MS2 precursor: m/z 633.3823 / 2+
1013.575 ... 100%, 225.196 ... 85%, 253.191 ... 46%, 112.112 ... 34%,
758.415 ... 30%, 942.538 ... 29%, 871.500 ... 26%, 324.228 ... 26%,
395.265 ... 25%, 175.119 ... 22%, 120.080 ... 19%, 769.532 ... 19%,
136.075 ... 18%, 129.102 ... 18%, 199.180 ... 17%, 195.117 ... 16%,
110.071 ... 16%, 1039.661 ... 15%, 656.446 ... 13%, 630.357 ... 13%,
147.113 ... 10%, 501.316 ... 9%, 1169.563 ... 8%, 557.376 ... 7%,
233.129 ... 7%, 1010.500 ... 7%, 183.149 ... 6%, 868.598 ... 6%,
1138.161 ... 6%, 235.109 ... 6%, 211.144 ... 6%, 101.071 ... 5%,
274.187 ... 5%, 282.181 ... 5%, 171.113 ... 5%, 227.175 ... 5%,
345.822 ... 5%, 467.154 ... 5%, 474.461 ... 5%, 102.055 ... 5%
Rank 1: [Delta:H(2)C(2)]-LLAALQENIVR
Estimated confidence: 0.80
Measured neutral mass: 1264.750 Da
Fragment ions:
1013.58: y9
225.20: a2
253.19: b2
112.11: a1
758.42: y6
942.54: y8
871.50: y7
324.23: b3
395.27: b4
175.12: y1
630.36: y5
501.32: y4
101.07: imm Q
274.19: y2
102.06: imm E

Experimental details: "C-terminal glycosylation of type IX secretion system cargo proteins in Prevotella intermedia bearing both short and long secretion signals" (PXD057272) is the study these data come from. Sample source (organism): Prevotella intermedia ATCC 25611 = DSM 20706. The sample: strain: ATCC 25611; medium: brain-heart infusion and tryptic soy broth with hemin, vitamin K and cysteine; time: 24 h growth. Digest: trypsin. Instrument of acquisition: Orbitrap Fusion Lumos.